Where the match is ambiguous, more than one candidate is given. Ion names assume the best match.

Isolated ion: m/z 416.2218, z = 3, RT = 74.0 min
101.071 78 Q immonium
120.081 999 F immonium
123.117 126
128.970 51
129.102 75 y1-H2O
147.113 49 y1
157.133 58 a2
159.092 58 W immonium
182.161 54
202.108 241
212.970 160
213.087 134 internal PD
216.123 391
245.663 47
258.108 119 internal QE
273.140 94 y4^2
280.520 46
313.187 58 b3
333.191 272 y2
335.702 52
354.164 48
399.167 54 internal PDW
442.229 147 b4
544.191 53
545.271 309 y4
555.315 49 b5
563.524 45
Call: ALQELFPDWK 99%
Modifications: none; Chemical formula: C60H87N13O16; Theoretical neutral mass: 1245.6394 Da; Precursor mass error: +3.4 ppm; Matched intensity: 66%; Backbone bonds with an ion: 6 of 9; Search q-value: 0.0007; Protein match: Electron transfer flavoprotein-ubiquinone oxidoreductase, mitochondrial (ETFDH, Q2KIG0); Residues: 123-132; Measured neutral mass: 1245.644 Da; Order not fixed by the main ion series: A1-Q3, P7-D8

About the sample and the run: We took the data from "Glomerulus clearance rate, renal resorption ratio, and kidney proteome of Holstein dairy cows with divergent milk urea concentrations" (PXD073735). This sample is of Bos taurus origin. Experimental condition: strain: German Holstein; material: kidney cortex and medulla; medium: total mixed ration, 15% crude protein. Digestion enzyme: trypsin. The spectra were recorded on Q Exactive HF.